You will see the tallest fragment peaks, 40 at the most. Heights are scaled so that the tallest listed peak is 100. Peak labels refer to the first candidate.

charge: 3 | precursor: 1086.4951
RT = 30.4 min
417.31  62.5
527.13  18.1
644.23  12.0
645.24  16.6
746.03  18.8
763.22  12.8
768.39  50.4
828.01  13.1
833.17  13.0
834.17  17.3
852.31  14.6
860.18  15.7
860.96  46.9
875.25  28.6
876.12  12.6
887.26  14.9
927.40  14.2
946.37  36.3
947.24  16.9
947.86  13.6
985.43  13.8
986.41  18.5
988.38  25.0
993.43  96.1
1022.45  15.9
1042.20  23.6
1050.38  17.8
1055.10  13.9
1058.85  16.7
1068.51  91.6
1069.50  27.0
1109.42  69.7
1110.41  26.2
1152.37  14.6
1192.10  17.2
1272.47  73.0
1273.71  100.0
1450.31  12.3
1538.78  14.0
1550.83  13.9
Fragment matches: 834.17 y7; 1050.38 y9; 860.96 y15^2; 993.43 y18^2; 1192.10 y21^2; 1450.31 y25^2; 875.25 b5; 946.37 b6; 1109.42 b7; 1272.47 b8; 852.31 y15-17^2 or y15-18^2; 876.12 b5 isotope; 947.24 b6 isotope; 1110.41 b7 isotope
Top hit: [+229.1629]-EEEEEAYYPPAPPPYSETDSQ[+0.9840]ASRER
P(correct): 65%
Neutral mass: 3256.463 Da

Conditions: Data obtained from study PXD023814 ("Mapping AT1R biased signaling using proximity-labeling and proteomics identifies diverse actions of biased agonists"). Sample: Homo sapiens. Doxycycline-induced AT1R-APEX cells, biotin-phenol/H2O2 labeling, TCA precipitation, streptavidin enrichment, LysC/trypsin on-bead digestion, SL-TMT labeling and pooling, Sep-Pak C18; Orbitrap Fusion / Fusion Lumos LC-MS/MS. The sample: material: cells (streptavidin-enriched proximity-labeled proteins); genotype: doxycycline-inducible AT1R-APEX overexpression; extract: biotin-streptavidin enrichment; method: TMT multiplexed labeling, Orbitrap. Enzyme used for proteolysis: trypsin. Peptide fragmentation: CID. Fragment tolerance: 0.5 m/z.